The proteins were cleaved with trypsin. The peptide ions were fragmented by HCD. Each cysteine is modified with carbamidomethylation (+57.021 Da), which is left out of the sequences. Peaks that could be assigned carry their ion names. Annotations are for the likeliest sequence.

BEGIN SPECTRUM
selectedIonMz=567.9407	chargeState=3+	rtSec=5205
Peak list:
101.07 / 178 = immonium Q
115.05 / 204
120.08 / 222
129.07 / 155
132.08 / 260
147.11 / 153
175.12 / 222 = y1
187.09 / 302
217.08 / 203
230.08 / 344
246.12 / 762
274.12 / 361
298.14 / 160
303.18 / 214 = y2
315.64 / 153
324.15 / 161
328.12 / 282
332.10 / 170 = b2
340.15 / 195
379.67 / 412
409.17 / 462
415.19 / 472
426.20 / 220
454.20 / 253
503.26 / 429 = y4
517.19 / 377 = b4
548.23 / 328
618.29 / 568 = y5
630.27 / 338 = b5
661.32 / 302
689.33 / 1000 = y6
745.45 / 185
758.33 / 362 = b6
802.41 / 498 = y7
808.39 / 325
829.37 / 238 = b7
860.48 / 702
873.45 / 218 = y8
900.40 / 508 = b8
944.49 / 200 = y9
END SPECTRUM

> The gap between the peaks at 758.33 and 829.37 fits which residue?
Gap: 71.04 | Match: alanine (A) | Residue mass: 71.04

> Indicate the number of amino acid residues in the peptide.
Peptide length = 15 residues.

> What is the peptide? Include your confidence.
(carb)-QCANLQAAIADAEQR
Confidence: high, 99%

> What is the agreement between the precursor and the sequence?
The expected m/z is 567.9373, making the error +6.0 ppm.

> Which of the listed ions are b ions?
b2, b4, b5, b6, b7 and b8.

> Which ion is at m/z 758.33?
Identity of m/z 758.33: b6 - the first 6 residues (QCANLQ), charge 1+.

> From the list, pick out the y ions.
y1, y2, y4, y5, y6, y7, y8 and y9.